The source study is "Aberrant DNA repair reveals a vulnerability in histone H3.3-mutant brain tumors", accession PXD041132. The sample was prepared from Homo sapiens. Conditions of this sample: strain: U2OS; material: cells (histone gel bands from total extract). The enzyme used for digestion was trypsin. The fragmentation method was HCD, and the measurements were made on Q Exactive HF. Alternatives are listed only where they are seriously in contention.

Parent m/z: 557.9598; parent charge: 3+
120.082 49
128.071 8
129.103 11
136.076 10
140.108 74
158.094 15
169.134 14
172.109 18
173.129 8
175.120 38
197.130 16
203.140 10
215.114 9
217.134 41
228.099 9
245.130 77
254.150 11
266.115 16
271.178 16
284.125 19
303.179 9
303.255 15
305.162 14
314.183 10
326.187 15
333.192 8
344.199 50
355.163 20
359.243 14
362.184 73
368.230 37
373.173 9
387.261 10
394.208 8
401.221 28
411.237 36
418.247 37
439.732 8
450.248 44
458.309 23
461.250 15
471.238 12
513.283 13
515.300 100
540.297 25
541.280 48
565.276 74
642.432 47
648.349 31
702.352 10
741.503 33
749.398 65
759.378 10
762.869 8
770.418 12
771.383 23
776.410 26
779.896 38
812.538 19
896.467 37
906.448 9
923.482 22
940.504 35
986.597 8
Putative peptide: LSRYQQFK[Propionyl]DFQR (fairly high, 90%)
Modified residues: propionylation on K8
Molecular formula: C76H114N22O21
Precursor error: +2.8 ppm
Backbone bonds with an ion: 8 of 11
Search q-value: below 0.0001
Order taken from the database: S2-Q5
Fragment ions:
120.082 49 Imm-F
128.071 8 unknown
129.103 11 unknown
136.076 10 Imm-Y
140.108 74 unknown
158.094 15 y1-NH3
169.134 14 unknown
172.109 18 unknown
173.129 8 a2
175.120 38 y1
197.130 16 unknown
203.140 10 unknown
215.114 9 unknown
217.134 41 unknown
228.099 9 unknown
245.130 77 unknown
254.150 11 unknown
266.115 16 unknown
271.178 16 unknown
284.125 19 unknown
303.179 9 y2
303.255 15 unknown
305.162 14 unknown
314.183 10 unknown
326.187 15 unknown
333.192 8 unknown
344.199 50 unknown
355.163 20 unknown
359.243 14 unknown
362.184 73 unknown
368.230 37 unknown
373.173 9 unknown
387.261 10 unknown
394.208 8 unknown
401.221 28 unknown
411.237 36 unknown
418.247 37 unknown
439.732 8 y6-H2O^2
450.248 44 y3
458.309 23 unknown
461.250 15 unknown
471.238 12 unknown
513.283 13 unknown
515.300 100 unknown
540.297 25 unknown
541.280 48 unknown
565.276 74 y4
642.432 47 unknown
648.349 31 b5
702.352 10 unknown
741.503 33 unknown
749.398 65 y5
759.378 10 b6-NH3
762.869 8 unknown
770.418 12 unknown
771.383 23 y11-NH3^2
776.410 26 b6
779.896 38 y11^2
812.538 19 unknown
896.467 37 y6
906.448 9 b7-NH3
923.482 22 b7
940.504 35 unknown
986.597 8 unknown